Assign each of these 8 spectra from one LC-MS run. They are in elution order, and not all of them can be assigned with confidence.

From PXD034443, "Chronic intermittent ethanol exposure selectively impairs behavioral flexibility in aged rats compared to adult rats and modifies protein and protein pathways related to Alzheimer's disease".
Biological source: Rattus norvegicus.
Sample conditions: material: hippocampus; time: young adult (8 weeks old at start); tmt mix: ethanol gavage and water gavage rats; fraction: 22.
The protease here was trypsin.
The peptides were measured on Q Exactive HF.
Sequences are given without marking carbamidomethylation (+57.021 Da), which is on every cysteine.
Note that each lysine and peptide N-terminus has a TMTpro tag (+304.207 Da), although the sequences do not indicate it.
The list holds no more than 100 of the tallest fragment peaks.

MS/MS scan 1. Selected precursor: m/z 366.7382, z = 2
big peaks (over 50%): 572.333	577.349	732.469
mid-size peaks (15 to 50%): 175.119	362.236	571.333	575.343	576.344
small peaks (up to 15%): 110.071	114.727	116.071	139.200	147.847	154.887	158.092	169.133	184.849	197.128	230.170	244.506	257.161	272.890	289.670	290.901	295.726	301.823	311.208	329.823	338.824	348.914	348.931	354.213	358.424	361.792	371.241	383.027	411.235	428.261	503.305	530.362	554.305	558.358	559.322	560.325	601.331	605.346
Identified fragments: -
Peptide: no peptide assigned

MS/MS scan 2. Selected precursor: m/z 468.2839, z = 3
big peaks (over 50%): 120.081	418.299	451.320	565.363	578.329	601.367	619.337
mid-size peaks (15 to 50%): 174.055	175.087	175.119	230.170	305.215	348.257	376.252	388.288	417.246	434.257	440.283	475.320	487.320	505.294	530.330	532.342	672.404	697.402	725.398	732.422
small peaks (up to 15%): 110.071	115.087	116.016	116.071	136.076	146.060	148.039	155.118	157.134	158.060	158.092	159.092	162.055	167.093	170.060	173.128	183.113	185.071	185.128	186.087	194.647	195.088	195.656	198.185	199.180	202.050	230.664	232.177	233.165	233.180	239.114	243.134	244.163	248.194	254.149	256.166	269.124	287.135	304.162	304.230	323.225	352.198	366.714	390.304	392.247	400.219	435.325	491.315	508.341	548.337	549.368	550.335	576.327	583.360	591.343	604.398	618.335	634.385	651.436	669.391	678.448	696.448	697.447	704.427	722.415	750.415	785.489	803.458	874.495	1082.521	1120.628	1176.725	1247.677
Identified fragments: -
Peptide: none found

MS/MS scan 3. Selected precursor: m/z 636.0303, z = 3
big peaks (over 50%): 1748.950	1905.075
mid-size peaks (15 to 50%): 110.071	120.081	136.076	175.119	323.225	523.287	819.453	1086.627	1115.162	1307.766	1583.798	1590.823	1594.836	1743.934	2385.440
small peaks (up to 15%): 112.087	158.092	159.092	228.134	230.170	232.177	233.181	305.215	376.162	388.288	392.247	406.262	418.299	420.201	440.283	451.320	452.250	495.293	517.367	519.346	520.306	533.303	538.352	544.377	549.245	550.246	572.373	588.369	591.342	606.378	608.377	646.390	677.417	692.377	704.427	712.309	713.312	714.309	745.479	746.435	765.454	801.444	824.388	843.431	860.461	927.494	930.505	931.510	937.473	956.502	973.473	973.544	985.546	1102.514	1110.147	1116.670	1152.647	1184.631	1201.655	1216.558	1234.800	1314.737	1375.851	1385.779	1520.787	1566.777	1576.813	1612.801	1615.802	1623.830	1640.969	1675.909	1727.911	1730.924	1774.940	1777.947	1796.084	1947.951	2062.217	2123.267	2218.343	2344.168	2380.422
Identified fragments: -
Peptide: not identified

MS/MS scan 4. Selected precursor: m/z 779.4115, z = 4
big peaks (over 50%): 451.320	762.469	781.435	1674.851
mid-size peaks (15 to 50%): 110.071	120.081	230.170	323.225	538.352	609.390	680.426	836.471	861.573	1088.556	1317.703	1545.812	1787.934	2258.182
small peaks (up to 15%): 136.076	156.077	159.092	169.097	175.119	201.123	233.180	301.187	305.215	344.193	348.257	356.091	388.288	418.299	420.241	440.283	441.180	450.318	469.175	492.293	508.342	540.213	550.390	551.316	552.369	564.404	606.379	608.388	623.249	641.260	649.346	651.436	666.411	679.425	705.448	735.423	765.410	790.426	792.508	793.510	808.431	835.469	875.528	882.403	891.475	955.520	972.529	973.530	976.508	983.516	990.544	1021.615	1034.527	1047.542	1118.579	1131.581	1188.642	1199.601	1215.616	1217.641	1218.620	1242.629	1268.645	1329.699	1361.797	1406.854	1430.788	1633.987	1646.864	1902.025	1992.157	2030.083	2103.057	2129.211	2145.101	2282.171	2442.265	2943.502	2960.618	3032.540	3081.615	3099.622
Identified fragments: -
Peptide: unknown

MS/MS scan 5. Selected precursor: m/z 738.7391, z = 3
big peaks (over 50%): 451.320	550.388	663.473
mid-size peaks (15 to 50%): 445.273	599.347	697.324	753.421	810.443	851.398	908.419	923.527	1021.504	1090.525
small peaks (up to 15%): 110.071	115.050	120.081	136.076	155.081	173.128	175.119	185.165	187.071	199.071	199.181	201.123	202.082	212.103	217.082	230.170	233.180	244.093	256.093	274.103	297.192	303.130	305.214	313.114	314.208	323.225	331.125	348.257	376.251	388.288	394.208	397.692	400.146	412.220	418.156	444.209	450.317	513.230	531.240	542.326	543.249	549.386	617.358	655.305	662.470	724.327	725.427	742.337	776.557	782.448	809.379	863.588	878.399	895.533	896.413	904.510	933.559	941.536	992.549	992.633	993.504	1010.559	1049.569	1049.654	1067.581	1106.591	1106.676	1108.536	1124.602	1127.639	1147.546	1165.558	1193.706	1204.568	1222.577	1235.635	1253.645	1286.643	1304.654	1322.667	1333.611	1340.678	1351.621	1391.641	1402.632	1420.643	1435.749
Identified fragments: -
Peptide: no reliable match

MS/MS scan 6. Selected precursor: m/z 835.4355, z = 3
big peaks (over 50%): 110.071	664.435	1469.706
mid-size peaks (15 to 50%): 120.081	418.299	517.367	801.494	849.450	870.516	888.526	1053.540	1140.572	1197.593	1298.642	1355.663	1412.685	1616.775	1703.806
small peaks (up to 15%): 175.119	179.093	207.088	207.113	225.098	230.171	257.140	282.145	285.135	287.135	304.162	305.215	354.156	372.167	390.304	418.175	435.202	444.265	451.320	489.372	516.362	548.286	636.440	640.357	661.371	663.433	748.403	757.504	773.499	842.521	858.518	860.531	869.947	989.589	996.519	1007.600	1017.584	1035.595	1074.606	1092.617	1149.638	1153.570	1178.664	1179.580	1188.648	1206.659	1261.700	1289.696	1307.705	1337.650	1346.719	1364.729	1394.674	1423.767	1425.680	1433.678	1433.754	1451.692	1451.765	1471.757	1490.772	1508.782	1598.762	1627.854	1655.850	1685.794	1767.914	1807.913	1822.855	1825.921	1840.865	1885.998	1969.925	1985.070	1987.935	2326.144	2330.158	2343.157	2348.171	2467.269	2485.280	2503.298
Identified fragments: -
Peptide: unassigned

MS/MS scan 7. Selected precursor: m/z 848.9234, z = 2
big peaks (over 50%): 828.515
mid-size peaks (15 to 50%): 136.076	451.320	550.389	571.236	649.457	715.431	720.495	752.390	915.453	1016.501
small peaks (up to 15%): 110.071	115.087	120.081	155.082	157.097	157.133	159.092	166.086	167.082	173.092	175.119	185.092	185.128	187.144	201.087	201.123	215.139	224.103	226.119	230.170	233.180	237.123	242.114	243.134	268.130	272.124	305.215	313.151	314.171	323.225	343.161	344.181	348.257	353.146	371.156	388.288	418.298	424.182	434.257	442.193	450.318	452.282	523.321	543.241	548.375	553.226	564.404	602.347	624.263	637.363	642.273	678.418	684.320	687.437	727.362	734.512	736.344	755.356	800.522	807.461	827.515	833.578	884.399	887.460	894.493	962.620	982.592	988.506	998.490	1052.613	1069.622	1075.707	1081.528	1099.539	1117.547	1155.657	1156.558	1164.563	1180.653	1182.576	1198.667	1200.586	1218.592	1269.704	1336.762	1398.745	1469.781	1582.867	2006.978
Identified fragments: -
Peptide: no confident match

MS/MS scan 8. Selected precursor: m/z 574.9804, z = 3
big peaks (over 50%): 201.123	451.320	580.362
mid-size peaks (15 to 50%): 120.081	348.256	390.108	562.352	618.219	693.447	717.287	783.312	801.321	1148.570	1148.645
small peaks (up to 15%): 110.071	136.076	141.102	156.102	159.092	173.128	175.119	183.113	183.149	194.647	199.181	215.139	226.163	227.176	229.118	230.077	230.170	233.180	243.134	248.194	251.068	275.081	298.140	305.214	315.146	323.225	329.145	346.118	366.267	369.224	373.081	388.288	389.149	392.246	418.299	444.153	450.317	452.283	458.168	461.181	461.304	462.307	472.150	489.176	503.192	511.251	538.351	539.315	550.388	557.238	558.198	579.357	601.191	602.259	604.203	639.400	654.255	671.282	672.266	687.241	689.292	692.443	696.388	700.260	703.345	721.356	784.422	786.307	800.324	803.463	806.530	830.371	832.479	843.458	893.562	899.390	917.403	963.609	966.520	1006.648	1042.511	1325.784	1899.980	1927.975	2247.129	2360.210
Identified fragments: -
Peptide: unassigned